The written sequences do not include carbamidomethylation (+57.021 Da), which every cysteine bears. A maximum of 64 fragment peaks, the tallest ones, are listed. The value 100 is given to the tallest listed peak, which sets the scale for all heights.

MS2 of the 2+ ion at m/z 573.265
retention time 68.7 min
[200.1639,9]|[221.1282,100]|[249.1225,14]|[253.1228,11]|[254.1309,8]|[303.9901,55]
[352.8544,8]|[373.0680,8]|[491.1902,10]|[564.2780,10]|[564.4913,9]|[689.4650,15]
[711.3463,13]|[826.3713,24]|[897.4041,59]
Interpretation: TFADFSGSWK
Estimated confidence: probable, 90%
Modifications: none
Chemical formula: C54H72N12O16
Monoisotopic mass: 1144.5189 Da
Share of listed intensity explained: 62%
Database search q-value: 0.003
Protein: Crabp2b protein (crabp2b, A4VCG2)
Location: 8-17
Stretches of unproven order: T1-F2, S6-K10
Ions assigned: a2 = 221.13 | b2 = 249.12 | y5 = 564.28 | y6 = 711.35 | y7 = 826.37 | y8 = 897.40

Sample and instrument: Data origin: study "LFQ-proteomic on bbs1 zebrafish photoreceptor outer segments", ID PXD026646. Material from Danio rerio was analysed. Digestion was done with trypsin. Acquired on Q Exactive HF with HCD.